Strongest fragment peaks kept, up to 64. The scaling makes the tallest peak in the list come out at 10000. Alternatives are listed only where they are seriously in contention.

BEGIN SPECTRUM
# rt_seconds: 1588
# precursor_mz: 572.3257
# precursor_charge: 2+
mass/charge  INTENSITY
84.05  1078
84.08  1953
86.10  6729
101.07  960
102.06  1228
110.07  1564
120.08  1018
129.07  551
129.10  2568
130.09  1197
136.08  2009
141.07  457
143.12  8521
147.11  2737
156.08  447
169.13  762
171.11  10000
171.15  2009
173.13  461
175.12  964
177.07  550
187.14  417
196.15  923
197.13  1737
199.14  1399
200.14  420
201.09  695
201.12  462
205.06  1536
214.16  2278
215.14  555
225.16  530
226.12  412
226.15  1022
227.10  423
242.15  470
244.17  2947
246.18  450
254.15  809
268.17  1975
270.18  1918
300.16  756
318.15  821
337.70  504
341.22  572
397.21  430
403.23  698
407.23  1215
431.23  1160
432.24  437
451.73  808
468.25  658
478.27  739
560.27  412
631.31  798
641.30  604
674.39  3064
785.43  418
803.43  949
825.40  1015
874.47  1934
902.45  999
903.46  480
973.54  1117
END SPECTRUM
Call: AVVAEPVAYPK
Est. probability: 99%
Elemental formula: C54H86N12O15
Calculated monoisotopic mass: 1142.6336 Da
Cleavages seen: 8 of 10
Protein: Cuticle protein 8 (P11734)
Location: 50-60
Neutral mass: 1142.637 Da
Residues the ladder does not order: A1-V2, P6-V7
Assigned peaks:
84.05 Imm-E-H2O
84.08 Imm-K-NH3
102.06 Imm-E
129.10 y1-H2O
130.09 y1-NH3
136.08 Imm-Y
143.12 a2
147.11 y1
169.13 int PV-CO
171.11 b2
171.15 int VV-CO
197.13 int PV
199.14 int VV
201.09 int AE
226.15 y2-H2O
227.10 int EP
244.17 y2
268.17 int PVA
270.18 b3
300.16 int VAE
337.70 y6(2+)
341.22 b4
397.21 int VAEP
407.23 y3
431.23 int PVAY
478.27 y4
674.39 y6
785.43 y7-H2O
803.43 y7
874.47 y8
973.54 y9

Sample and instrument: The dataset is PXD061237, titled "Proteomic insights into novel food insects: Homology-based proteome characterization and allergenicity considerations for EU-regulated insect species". Digestion enzyme: trypsin. Instrument for these spectra: Q Exactive HF.